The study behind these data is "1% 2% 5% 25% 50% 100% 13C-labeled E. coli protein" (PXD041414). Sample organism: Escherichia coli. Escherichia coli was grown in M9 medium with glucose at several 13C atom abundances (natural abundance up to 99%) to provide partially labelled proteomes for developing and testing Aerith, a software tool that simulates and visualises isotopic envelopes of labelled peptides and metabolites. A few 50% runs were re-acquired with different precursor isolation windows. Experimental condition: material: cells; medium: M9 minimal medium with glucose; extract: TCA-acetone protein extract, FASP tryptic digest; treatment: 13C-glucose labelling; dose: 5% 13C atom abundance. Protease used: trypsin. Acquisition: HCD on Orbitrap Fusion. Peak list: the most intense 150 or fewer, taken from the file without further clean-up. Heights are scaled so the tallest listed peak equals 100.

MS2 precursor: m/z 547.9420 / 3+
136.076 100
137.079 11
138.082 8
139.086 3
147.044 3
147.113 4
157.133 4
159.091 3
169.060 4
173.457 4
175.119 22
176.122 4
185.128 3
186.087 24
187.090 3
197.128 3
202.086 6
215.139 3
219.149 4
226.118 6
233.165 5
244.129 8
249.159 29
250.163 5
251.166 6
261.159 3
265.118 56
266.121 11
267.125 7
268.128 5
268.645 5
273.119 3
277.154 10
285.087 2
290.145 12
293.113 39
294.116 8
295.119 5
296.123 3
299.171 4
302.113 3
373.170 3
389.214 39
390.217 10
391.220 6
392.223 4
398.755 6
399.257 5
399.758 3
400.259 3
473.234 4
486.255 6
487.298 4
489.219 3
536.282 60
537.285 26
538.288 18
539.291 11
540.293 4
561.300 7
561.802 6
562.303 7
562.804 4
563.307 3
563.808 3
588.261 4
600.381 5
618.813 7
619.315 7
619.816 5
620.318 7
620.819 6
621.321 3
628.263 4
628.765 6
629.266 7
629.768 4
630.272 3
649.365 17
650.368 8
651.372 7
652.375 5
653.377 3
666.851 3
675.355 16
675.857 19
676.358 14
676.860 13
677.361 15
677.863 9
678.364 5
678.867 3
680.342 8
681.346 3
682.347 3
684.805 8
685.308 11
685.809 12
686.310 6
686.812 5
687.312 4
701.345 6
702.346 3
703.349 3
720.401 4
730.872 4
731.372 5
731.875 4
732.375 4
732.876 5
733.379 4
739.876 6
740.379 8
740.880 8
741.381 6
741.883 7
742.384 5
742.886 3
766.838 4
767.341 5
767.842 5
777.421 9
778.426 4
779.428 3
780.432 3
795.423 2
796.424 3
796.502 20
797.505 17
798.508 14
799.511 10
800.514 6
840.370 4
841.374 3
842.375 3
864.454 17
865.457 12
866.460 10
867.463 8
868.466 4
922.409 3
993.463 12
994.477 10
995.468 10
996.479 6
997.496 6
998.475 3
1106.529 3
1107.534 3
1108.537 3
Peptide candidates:
- YEIDKESGALFVDR - very high
PTMs: none
Chemical formula: C73H112N18O25
Precursor mass error: -0.3 ppm
Share of listed intensity explained: 58%
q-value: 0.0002
Protein: Inorganic pyrophosphatase (ppa, P0A7B0)
Protein positions: 31-44
Organism: Escherichia coli
Observed mass: 1640.804 Da
Residues whose order the peaks leave open: K5-E6
Ion assignments:
* 136.076 = imm(Y)
* 137.079 = imm(Y) 13C
* 157.133 = internal-AL-CO
* 175.119 = y1
* 176.122 = y1 13C
* 185.128 = internal-AL
* 233.165 = internal-LF-CO
* 244.129 = internal-DK
* 261.159 = internal-LF
* 265.118 = a2
* 266.121 = a2 13C
* 268.645 = y4^2
* 273.119 = y2-NH3
* 290.145 = y2
* 293.113 = b2
* 294.116 = b2 13C
* 373.170 = internal-DKE
* 389.214 = y3
* 390.217 = y3 13C
* 486.255 = internal-EIDK
* 536.282 = y4
* 537.285 = y4 13C
* 538.288 = y4 13C2
* 539.291 = y4 13C3
* 561.300 = y10^2
* 561.802 = y10^2 13C
* 562.303 = y10^2 13C2
* 562.804 = y10^2 13C3
* 618.813 = y11^2
* 619.315 = y11^2 13C
* 619.816 = y11^2 13C2
* 620.318 = y11^2 13C3
* 649.365 = y5
* 650.368 = y5 13C
* 675.355 = y12^2
* 675.857 = y12^2 13C
* 676.358 = y12^2 13C2
* 676.860 = y12^2 13C3
* 720.401 = y6
* 730.872 = y13-H2O^2
* 731.372 = y13-H2O^2 13C
* 731.875 = y13-H2O^2 13C2
* 732.375 = y13-H2O^2 13C3
* 739.876 = y13^2
* 740.379 = y13^2 13C
* 740.880 = y13^2 13C2
* 741.381 = y13^2 13C3
* 777.421 = y7
* 778.426 = y7 13C
* 779.428 = y7 13C2
* 780.432 = y7 13C3
* 864.454 = y8
* 865.457 = y8 13C
* 866.460 = y8 13C2
* 867.463 = y8 13C3
* 922.409 = b8
* 1106.529 = b10
* 1107.534 = b10 13C
* 1108.537 = b10 13C2
Likely co-fragmented peptide: ANLPVLAIQR, 2+, precursor 547.84. Ions: b2 186.087, b3 299.171, y4 487.298, y5 600.381, y7 796.502